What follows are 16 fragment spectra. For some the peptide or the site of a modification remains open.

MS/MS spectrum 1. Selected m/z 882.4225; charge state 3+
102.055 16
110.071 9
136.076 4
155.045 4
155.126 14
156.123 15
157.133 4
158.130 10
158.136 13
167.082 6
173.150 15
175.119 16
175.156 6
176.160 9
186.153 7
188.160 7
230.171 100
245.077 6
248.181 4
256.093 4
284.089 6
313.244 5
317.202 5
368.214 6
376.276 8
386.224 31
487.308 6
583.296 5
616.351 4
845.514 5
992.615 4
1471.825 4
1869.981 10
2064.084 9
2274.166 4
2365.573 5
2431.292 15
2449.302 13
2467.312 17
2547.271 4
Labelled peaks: y1 +R = 175.12, y5 = 583.30, y11 = 1471.83, b1 +[TMT6plex]-S = 317.20, y16-H3PO4 = 1869.98, y18-H3PO4 = 2064.08, b2-H3PO4 = 386.22, H immonium = 110.07, intact tag = 230.17
Assignment: [TMT6plex]-SS[Phospho]PPSAGNS[Phospho]PSSLK[TMT6plex]FPSSHR
How sure: likely, 65%
Other possibilities: [TMT6plex]-SS[Phospho]PPS[Phospho]AGNSPSSLK[TMT6plex]FPSSHR [unlikely, 20%]
The site of the modification is ambiguous.
Observed mass: 2644.246 Da

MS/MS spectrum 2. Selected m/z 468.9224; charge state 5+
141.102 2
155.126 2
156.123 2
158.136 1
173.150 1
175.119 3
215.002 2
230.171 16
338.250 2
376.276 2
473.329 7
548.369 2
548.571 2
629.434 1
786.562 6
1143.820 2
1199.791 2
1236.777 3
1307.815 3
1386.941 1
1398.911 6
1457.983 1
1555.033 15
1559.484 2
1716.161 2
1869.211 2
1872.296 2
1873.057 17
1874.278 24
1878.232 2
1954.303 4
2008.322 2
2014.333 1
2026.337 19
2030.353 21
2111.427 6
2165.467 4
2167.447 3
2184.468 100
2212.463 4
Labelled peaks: no ion series assigned
Assignment: no reliable match
Observed mass: 2339.576 Da

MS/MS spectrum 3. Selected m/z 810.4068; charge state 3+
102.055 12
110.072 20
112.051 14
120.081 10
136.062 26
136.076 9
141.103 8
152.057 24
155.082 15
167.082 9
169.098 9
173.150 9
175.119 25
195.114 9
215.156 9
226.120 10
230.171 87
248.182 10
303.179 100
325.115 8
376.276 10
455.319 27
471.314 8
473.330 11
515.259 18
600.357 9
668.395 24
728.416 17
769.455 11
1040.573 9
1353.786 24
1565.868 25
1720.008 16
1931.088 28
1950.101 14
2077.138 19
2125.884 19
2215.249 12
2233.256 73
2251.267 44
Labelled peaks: no ion series assigned
Assignment: unidentified
Observed mass: 2428.199 Da

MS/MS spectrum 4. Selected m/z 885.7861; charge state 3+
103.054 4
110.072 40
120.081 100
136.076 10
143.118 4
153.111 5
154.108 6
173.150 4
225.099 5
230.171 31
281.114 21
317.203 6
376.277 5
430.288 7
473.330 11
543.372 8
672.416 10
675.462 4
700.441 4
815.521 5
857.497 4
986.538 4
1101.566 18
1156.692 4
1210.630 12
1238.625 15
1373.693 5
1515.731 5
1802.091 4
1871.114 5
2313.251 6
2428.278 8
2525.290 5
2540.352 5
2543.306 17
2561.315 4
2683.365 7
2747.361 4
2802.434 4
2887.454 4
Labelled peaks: y4 = 675.46, b1 +[TMT6plex]-S = 317.20, b2 +L = 430.29, b3 +L = 543.37, b4 +E = 672.42, b6 +GQ = 857.50, b7 +E = 986.54, b8 +D = 1101.57, b9 +H = 1238.63, b11 +YN = 1515.73, y6-H3PO4 = 815.52, y9-H3PO4 = 1156.69, a9 = 1210.63, H immonium = 110.07, Y immonium = 136.08, intact tag = 230.17
Assignment: [TMT6plex]-SLLEGQEDHYNNLS[Phospho]ASK[TMT6plex]VL
How sure: probable, 95%
Other possibilities: [TMT6plex]-SLLEGQEDHYNNLSAS[Phospho]K[TMT6plex]VL [unlikely, 5%]
The site of the modification is ambiguous.
Formula: C107[13C]8H186N27[15N]2O40P; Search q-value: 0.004; Observed mass: 2654.336 Da

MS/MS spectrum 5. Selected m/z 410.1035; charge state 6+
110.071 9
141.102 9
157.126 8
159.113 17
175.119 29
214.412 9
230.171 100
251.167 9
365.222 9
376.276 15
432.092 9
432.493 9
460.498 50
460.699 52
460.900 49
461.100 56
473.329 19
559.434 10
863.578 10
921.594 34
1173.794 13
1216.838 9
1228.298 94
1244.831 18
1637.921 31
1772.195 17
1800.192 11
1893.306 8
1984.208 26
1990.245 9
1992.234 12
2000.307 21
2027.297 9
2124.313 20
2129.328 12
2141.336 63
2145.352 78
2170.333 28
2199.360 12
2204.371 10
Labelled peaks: y1 +R = 175.12, a1 = 559.43, precursor²⁺ = 1228.30, intact tag = 230.17
Assignment: [TMT6plex]-K[TMT6plex]QK[TMT6plex]ENK[TMT6plex]PGK[TMT6plex]PR
How sure: possible, 60%
Observed mass: 2454.577 Da

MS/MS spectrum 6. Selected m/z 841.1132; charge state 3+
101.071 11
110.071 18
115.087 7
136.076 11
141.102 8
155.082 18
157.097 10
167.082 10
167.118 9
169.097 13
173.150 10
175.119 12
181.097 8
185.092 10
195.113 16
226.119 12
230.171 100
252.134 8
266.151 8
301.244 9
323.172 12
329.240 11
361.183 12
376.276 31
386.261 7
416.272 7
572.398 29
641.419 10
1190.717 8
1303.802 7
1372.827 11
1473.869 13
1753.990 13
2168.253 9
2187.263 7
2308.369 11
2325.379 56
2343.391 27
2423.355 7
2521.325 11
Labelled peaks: y1 +K[TMT6plex] = 376.28, y3 +PV = 572.40, b1 +[TMT6plex]-V = 329.24, b2 +S = 416.27, b8 = 1190.72, b9 +I = 1303.80, y4-H3PO4 = 641.42, b10-H2O = 1372.83, b11-H3PO4 = 1473.87, a1 = 301.24, precursor = 2521.33, intact tag = 230.17
Assignment: [TMT6plex]-VSVSSK[TMT6plex]GSIST[Phospho]PNS[Phospho]PVK[TMT6plex]
How sure: possible, 50%
Other possibilities: [TMT6plex]-VSVSSK[TMT6plex]GSIS[Phospho]TPNS[Phospho]PVK[TMT6plex] [possible, 45%]
The site of the modification is ambiguous.
Observed mass: 2520.318 Da

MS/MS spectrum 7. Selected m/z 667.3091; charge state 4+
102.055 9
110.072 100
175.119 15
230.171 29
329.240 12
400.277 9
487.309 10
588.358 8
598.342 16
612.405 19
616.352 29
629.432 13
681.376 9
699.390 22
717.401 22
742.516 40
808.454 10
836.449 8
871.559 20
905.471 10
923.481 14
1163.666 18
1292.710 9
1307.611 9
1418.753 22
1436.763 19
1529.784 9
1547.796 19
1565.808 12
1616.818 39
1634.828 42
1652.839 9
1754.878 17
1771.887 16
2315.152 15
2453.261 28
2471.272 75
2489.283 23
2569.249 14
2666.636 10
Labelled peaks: y1 +R = 175.12, y3 +PK[TMT6plex] = 629.43, y4 +L = 742.52, y5 +E = 871.56, y7 +YE = 1163.67, y8 +E = 1292.71, b1 +[TMT6plex]-V = 329.24, b2 +A = 400.28, b3 +S = 487.31, b4 +E = 616.35, b5 +T = 717.40, y3-NH3 = 612.41, y10-H3PO4 = 1418.75, y11-H3PO4 = 1547.80, b4-H2O = 598.34, b5-H2O = 699.39, b6-H2O = 836.45, b7-H3PO4 = 923.48, a4 = 588.36, E immonium = 102.06, H immonium = 110.07, intact tag = 230.17
Assignment: [TMT6plex]-VASETHS[Phospho]EGS[Phospho]EYEELPK[TMT6plex]R
How sure: possible, 60%
Other possibilities: [TMT6plex]-VASET[Phospho]HSEGS[Phospho]EYEELPK[TMT6plex]R [unlikely, 35%]
The site of the modification is ambiguous.
Observed mass: 2665.207 Da

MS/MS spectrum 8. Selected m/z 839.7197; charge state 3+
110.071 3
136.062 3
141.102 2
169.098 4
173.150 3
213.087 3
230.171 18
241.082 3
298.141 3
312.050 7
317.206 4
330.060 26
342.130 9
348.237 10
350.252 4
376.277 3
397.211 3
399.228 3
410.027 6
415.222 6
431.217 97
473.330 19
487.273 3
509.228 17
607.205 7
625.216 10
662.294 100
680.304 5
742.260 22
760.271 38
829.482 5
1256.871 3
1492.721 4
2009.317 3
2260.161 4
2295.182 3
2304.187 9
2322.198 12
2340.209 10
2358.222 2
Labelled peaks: y1 +K[TMT6plex] = 376.28, y2 +P = 473.33, y5 +PC[Carbamidomethyl]V = 829.48, b1 +[TMT6plex]-S = 317.21, b3-H3PO4 = 487.27, b6-H3PO4²⁺ = 399.23, intact tag = 230.17
Assignment: [TMT6plex]-STS[Phospho]GPRPGC[Carbamidomethyl]QPSS[Phospho]PC[Carbamidomethyl]VPK[TMT6plex]
How sure: unlikely, 35%
Other possibilities: [TMT6plex]-ST[Phospho]SGPRPGC[Carbamidomethyl]QPSS[Phospho]PC[Carbamidomethyl]VPK[TMT6plex] [unlikely, 25%]; [TMT6plex]-STS[Phospho]GPRPGC[Carbamidomethyl]QPS[Phospho]SPC[Carbamidomethyl]VPK[TMT6plex] [unlikely, 10%]; [TMT6plex]-ST[Phospho]SGPRPGC[Carbamidomethyl]QPS[Phospho]SPC[Carbamidomethyl]VPK[TMT6plex] [unlikely, 5%]
The site of the modification is ambiguous.
Observed mass: 2516.137 Da

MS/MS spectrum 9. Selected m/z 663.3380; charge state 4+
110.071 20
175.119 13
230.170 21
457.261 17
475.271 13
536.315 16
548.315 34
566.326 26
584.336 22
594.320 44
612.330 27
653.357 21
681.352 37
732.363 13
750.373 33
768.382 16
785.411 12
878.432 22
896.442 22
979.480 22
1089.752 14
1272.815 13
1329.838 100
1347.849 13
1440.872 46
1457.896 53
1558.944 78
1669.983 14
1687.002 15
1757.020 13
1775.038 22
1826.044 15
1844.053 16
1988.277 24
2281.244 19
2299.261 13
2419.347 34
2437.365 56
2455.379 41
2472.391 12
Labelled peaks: y1 +R = 175.12, y5 = 1089.75, b3 +[TMT6plex]-ASS = 475.27, b4 +H = 612.33, y8-H3PO4 = 1272.82, y9-H3PO4 = 1329.84, y10-H3PO4 = 1457.90, y11-H3PO4 = 1558.94, y12-H3PO4 = 1687.00, b3-H2O = 457.26, b4-H2O = 594.32, b5-H2O = 681.35, b6-H3PO4 = 768.38, b7-H3PO4 = 896.44, a4 = 584.34, H immonium = 110.07, intact tag = 230.17
Assignment: [TMT6plex]-ASSHSS[Phospho]QTQGGGS[Phospho]VTK[TMT6plex]K[TMT6plex]R
How sure: possible, 45%
Other possibilities: [TMT6plex]-ASSHS[Phospho]SQTQGGGS[Phospho]VTK[TMT6plex]K[TMT6plex]R [possible, 40%]; [TMT6plex]-ASSHSSQT[Phospho]QGGGS[Phospho]VTK[TMT6plex]K[TMT6plex]R [unlikely, 5%]
The site of the modification is ambiguous.
Observed mass: 2649.323 Da

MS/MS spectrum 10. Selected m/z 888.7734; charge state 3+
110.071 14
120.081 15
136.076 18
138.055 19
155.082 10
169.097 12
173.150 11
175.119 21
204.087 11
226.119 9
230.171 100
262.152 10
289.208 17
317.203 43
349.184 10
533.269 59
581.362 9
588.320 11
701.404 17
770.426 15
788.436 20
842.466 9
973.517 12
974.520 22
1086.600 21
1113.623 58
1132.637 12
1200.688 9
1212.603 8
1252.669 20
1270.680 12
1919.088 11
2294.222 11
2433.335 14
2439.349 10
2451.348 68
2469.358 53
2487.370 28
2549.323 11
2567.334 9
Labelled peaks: y1 +R = 175.12, y2 +S = 262.15, y3 +S = 349.18, y5 +PS = 533.27, b1 +[TMT6plex]-S = 317.20, b4 +PSS = 588.32, b5 +L = 701.40, b6 +S = 788.44, b8 +AN = 973.52, b9 +I = 1086.60, y9-H3PO4 = 1113.62, b6-H2O = 770.43, b15-NH3²⁺ = 974.52, a1 = 289.21, intact tag = 230.17
Assignment: [TMT6plex]-SPSSLSANIISS[Phospho]PK[TMT6plex]GS[Phospho]PSSSR
How sure: probable, 85%
Other possibilities: [TMT6plex]-SPSSLSANIIS[Phospho]SPK[TMT6plex]GS[Phospho]PSSSR [unlikely, 10%]
The site of the modification is ambiguous.
Formula: C100[13C]8H186N28[15N]2O43P2; Observed mass: 2663.298 Da

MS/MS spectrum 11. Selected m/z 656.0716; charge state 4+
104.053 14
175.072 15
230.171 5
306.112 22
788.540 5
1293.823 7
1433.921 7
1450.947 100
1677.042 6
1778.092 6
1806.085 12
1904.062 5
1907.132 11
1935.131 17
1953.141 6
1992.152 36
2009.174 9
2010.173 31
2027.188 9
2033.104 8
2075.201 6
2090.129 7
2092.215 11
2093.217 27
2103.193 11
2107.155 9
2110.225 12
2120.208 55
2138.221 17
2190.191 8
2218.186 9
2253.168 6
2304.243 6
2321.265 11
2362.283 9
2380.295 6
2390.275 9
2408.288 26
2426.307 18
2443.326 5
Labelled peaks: b10 = 1904.06, b11 +E = 2033.10, b12 +G = 2090.13, b13 +Q = 2218.19, y2-H3PO4 = 175.07, y3-H3PO4 = 306.11, b7-H3PO4 = 1450.95, b9-H3PO4 = 1677.04, b10-H3PO4 = 1806.09, b11-H3PO4 = 1935.13, b12-H3PO4 = 1992.15, b13-H3PO4 = 2120.21, a13 = 2190.19, M immonium = 104.05, intact tag = 230.17
Assignment: [TMT6plex]-SK[TMT6plex]RPPK[TMT6plex]S[Phospho]PEEEGQMS[Phospho]S
How sure: possible, 40%
Other possibilities: [TMT6plex]-SK[TMT6plex]RPPK[TMT6plex]S[Phospho]PEEEGQMSS[Phospho] [unlikely, 30%]; [TMT6plex]-S[Phospho]K[TMT6plex]RPPK[TMT6plex]SPEEEGQMSS[Phospho] [unlikely, 10%]; [TMT6plex]-S[Phospho]K[TMT6plex]RPPK[TMT6plex]SPEEEGQMS[Phospho]S [unlikely, 10%]
The site of the modification is ambiguous.
Observed mass: 2620.257 Da

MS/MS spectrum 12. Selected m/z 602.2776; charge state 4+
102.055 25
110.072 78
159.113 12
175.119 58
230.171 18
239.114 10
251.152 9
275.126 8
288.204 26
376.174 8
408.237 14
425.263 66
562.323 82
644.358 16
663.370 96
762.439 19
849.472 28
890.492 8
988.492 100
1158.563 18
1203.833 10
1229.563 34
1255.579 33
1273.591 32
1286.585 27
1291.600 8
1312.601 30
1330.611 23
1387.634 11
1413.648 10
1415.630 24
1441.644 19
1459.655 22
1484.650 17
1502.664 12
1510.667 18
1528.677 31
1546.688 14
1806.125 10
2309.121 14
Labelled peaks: y1 +R = 175.12, y2 +I = 288.20, y3 +H = 425.26, y4 +H = 562.32, y5 +T = 663.37, y6 +V = 762.44, y7 +S = 849.47, b3 +[TMT6plex]-REE = 644.36, b6 +QTD = 988.49, y3-NH3 = 408.24, b8-H3PO4 = 1158.56, b9-H3PO4 = 1273.59, b10-H3PO4 = 1330.61, b11-H3PO4 = 1459.66, b12-H3PO4 = 1546.69, internal-TH = 239.11, internal-HI = 251.15, internal-HH = 275.13, internal-THH = 376.17, E immonium = 102.06, H immonium = 110.07, intact tag = 230.17
Assignment: [TMT6plex]-REEQTDTS[Phospho]DGESVTHHIR
How sure: likely, 75%
Other possibilities: [TMT6plex]-REEQTDT[Phospho]SDGESVTHHIR [unlikely, 10%]; [TMT6plex]-REEQTDTSDGES[Phospho]VTHHIR [unlikely, 10%]
The site of the modification is ambiguous.
Observed mass: 2405.081 Da

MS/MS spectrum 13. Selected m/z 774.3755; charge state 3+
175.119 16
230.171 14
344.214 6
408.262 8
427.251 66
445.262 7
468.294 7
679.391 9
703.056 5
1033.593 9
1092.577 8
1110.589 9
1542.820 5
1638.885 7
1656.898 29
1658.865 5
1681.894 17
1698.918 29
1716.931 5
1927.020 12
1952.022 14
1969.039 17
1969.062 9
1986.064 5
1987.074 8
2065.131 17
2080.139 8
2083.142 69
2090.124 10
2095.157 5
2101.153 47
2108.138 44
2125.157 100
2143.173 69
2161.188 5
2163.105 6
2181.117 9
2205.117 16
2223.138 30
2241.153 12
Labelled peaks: y1 +R = 175.12, y4 +PPV = 468.29, y6 +PN = 679.39, y9 +PTR = 1033.59, b2 +[TMT6plex]-GG = 344.21, y17-H3PO4 = 1698.92, b3-H3PO4 = 427.25, intact tag = 230.17
Assignment: [TMT6plex]-GGT[Phospho]PAGSARGS[Phospho]PTRPNPPVR
How sure: possible, 60%
Other possibilities: [TMT6plex]-GGT[Phospho]PAGSARGSPT[Phospho]RPNPPVR [unlikely, 10%]; [TMT6plex]-GGT[Phospho]PAGS[Phospho]ARGSPTRPNPPVR [unlikely, 10%]
The site of the modification is ambiguous.
Observed mass: 2320.105 Da

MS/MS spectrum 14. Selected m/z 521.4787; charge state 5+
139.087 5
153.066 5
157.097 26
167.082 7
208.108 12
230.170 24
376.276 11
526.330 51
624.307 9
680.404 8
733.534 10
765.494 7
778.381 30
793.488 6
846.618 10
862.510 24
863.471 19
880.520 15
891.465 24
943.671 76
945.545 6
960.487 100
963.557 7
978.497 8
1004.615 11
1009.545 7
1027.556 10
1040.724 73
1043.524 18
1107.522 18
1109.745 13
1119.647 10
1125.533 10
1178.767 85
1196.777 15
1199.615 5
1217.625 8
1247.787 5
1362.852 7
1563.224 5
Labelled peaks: y1 +K[TMT6plex] = 376.28, y2 +K[TMT6plex] = 733.53, y3 +I = 846.62, y4 +P = 943.67, y5 +P = 1040.72, b3 +[TMT6plex]-RAS[Phospho] = 624.31, b5 +PG = 778.38, b6 +L = 891.47, b7 +S = 978.50, b8 +M[Oxidation] = 1125.53, y6-H3PO4 = 1109.75, y7-H3PO4 = 1196.78, b3-H3PO4 = 526.33, b5-H3PO4 = 680.40, b6-H3PO4 = 793.49, b7-H3PO4 = 880.52, b7-H2O = 960.49, b8-H3PO4 = 1027.56, b8-H2O = 1107.52, a6 = 863.47, intact tag = 230.17
Assignment: [TMT6plex]-RAS[Phospho]PGLSM[Oxidation]PSSS[Phospho]PPIK[TMT6plex]K[TMT6plex]
How sure: probable, 95%
Formula: C99[13C]12H192N25[15N]3O36P2S; Observed mass: 2602.357 Da

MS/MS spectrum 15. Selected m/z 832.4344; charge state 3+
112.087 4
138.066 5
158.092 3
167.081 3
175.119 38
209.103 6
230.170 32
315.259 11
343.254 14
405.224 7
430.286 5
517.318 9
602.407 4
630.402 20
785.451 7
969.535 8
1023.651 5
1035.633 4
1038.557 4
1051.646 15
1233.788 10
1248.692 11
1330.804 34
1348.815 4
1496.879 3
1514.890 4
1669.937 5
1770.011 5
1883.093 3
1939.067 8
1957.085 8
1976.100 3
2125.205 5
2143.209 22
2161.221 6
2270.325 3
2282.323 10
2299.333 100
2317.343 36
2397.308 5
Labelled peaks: y1 +R = 175.12, y7 = 785.45, y9 +PS = 969.54, b1 +[TMT6plex]-I = 343.25, b2 +S = 430.29, b3 +S = 517.32, b4 +L = 630.40, y1-NH3 = 158.09, y10-H3PO4 = 1038.56, y12-H3PO4 = 1248.69, b8-H3PO4 = 1051.65, a1 = 315.26, a4 = 602.41, R-NH3 immonium = 112.09, intact tag = 230.17
Assignment: [TMT6plex]-ISSLPVS[Phospho]RPIS[Phospho]PSPSAILER
How sure: possible, 55%
Other possibilities: [TMT6plex]-ISSLPVS[Phospho]RPISPS[Phospho]PSAILER [unlikely, 30%]
The site of the modification is ambiguous.
Observed mass: 2494.281 Da

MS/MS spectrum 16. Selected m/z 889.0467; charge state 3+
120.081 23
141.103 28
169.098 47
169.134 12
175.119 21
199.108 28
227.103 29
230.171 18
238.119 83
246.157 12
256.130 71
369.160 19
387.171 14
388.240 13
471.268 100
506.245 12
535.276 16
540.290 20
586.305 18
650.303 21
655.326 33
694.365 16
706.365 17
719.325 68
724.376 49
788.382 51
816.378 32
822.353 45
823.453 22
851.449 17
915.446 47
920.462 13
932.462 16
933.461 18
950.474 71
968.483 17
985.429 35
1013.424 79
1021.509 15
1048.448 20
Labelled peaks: y1 +R = 175.12, y2 +A = 246.16, y5 +PGA = 471.27, y8 +PSS[Phospho] = 822.35, y10 +PE = 1048.45, b2 +[TMT6plex]-SA = 388.24, b3 +M[Oxidation] = 535.28, b4 +D = 650.30, b7 +S[Phospho]PV = 1013.42, y6-H3PO4 = 540.29, y8-H3PO4 = 724.38, y10-H3PO4 = 950.47, y11-H3PO4 = 1021.51, b4-CH4SO = 586.31, b5-H3PO4 = 719.33, b6-H3PO4 = 816.38, b7-H3PO4 = 915.45, a7 = 985.43, internal-PA-CO = 141.10, internal-PA = 169.10, internal-PE-CO = 199.11, internal-PE = 227.10, internal-PAS-H2O = 238.12, internal-PAS = 256.13, internal-PASM = 387.17, F immonium = 120.08, intact tag = 230.17
Assignment: [TMT6plex]-SAM[Oxidation]DS[Phospho]PVPASMFAPEPSS[Phospho]PGAAR
How sure: confident, 98%
Formula: C104[13C]4H172N27[15N]O42P2S2; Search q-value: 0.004; Observed mass: 2664.118 Da

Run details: The biological source of the sample is Homo sapiens. Peptides were generated by digestion with trypsin. The experiment used Q Exactive HF-X as its mass spectrometer. Processing: isotope clusters collapsed and converted to charge 1; other peaks left as measured.